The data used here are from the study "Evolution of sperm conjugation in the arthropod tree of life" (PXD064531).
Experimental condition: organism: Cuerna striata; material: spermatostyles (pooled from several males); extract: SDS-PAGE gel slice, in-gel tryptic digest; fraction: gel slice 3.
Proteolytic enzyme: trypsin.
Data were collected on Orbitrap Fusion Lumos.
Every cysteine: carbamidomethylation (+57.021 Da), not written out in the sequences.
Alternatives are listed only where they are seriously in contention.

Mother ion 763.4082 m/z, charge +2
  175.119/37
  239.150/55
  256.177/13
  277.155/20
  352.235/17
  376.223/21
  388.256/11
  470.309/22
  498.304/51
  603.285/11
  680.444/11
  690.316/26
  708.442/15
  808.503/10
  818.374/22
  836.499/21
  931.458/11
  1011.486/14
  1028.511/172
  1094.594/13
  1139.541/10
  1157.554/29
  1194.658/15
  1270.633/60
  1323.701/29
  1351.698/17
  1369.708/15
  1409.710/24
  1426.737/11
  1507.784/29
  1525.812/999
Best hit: VRLEPLQSGGGQER (confidence 99%)
Theoretical neutral mass: 1524.8009 Da; Error: +0.7 ppm; Cleavages seen: 10 of 13; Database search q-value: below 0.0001
Fragment ions: 175.119 [y1+], 603.285 [y6+], 690.316 [y7+], 818.374 [y8+], 931.458 [y9+], 1028.511 [y10+], 1157.554 [y11+], 1270.633 [y12+], 1426.737 [y13+], 256.177 [b2+], 498.304 [b4+], 708.442 [b6+], 836.499 [b7+], 1094.594 [b11+], 1351.698 [b13+], 1011.486 [y10-NH3+], 1139.541 [y11-H2O+], 1409.710 [y13-NH3+], 239.150 [b2-NH3+], 352.235 [b3-NH3+], 470.309 [a4+], 680.444 [a6+], 808.503 [a7+], 1323.701 [a13+], 1525.812 [precursor+]